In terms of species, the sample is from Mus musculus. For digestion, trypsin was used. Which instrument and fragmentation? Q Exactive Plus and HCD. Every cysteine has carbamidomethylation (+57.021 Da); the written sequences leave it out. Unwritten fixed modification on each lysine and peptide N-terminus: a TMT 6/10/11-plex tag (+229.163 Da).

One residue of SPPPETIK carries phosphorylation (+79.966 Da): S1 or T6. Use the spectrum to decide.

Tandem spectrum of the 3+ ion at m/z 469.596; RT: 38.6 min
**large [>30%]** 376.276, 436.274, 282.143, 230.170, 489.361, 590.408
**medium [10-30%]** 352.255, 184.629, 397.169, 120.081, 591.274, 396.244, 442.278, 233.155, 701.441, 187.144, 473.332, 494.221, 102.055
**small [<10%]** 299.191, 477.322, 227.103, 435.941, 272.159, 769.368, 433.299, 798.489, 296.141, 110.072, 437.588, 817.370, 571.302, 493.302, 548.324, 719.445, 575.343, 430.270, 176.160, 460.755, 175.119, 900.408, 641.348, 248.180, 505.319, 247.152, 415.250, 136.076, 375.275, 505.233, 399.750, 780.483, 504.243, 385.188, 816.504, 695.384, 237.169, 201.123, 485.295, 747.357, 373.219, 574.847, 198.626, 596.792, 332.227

Looking at b_1+ at 397.169, y_3+ at 590.408 and b_3+ at 591.274, the match is with S1, not with T6. The modified residue is S1: S[Phospho]PPPETIK.

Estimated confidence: 99%
Fragment matches:
376.276 y_1+
489.361 y_2+
590.408 y_3+
719.445 y_4+
816.504 y_5+
397.169 b_1+
494.221 b_2+
591.274 b_3+
817.370 b_5+
701.441 y_4-H2O+
798.489 y_5-H2O+
399.750 y_5-H2O++
396.244 b_2-H3PO4+
493.302 b_3-H3PO4+
900.408 b_6-H2O+
102.055 E immonium
230.170 cleaved tag